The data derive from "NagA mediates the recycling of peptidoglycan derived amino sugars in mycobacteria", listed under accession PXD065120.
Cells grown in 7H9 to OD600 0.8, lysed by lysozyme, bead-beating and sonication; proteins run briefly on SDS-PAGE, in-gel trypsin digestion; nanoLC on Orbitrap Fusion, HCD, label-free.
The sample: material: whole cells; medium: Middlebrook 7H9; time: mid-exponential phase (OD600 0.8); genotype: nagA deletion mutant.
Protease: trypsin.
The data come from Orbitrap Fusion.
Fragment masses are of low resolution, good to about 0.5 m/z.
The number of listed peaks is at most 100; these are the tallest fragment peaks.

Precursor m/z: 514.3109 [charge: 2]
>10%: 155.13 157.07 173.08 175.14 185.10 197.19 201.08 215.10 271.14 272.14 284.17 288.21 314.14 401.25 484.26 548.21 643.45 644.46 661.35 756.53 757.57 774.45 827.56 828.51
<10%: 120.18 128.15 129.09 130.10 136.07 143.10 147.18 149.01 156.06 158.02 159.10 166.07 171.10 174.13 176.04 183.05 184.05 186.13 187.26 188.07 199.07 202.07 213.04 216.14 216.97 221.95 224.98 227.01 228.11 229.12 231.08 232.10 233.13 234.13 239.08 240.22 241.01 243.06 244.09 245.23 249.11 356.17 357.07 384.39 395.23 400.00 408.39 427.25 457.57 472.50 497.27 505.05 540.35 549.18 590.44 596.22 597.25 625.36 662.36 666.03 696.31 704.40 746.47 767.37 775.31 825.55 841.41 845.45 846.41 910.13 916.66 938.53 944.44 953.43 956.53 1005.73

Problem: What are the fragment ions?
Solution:
157.07	y1-H2O
173.08	a2
175.14	y1
183.05	b2-H2O
201.08	b2
271.14	y2-NH3
272.14	b3
288.21	y2
401.25	y3
643.45	y5
644.46	y5 13C
756.53	y6
757.57	y6 13C
825.55	a8
827.56	y7
828.51	y7 13C
938.53	y8-H2O
956.53	y8

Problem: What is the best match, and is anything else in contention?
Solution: AEALELILR [near certain, 99%]

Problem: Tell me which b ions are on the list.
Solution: b2 and b3.

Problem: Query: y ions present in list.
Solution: y1, y2, y3, y5, y6, y7 and y8.

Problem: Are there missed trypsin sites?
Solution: No, none.

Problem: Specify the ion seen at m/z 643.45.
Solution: The ion observed at m/z 643.45 is y5. It represents the last 5 residues (ELILR), charge 1+.